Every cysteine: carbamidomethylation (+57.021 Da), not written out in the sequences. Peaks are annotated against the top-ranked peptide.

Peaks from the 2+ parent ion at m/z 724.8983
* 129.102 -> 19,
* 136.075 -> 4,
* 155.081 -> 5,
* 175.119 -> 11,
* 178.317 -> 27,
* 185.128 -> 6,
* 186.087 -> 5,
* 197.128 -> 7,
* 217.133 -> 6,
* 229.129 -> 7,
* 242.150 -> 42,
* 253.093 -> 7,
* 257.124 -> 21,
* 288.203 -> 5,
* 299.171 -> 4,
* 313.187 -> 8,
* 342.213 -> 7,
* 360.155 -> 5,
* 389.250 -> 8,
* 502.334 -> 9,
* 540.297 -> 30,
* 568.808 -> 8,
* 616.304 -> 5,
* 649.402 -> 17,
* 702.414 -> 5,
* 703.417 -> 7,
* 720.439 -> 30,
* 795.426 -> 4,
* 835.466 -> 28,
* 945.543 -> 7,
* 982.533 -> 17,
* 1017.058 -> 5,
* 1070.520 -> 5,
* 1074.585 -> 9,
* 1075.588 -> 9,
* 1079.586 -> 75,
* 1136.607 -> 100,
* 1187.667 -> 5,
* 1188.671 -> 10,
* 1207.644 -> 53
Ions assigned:
175.119 y1+
288.203 y2+
389.250 y3+
502.334 y4+
649.402 y5+
720.439 y6+
835.466 y7+
982.533 y8+
1079.586 y9+
540.297 y9++
1136.607 y10+
568.808 y10++
1207.644 y11+
242.150 b3+
313.187 b4+
703.417 y6-NH3+
155.081 int GP
185.128 int AI
360.155 int PFD
Candidate: GAIAGPFDAFLTLR (firm, 99%)
Modified residues: none; Intensity explained: 72%; Bonds covered: 11 of 13; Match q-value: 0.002; Termini: one end was not made by the enzyme; Residues the ladder does not order: G1-I3

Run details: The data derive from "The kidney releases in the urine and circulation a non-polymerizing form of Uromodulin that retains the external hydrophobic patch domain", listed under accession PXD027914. The study asks whether a non-polymerizing form of uromodulin that keeps the external hydrophobic patch (THP+EHP) exists in urine and serum. Uromodulin was immunoprecipitated from human urine (after removing polymerizing THP) or from serum and digested with trypsin or chymotrypsin to map its C terminus by LC-MS/MS with different fragmentation modes. Conditions of this sample: organism: Homo sapiens; method: Orbitrap Fusion Lumos, trypsin digest, EThcD. The protein sample was treated with trypsin for digestion. The technique used to fragment the peptides was HCD.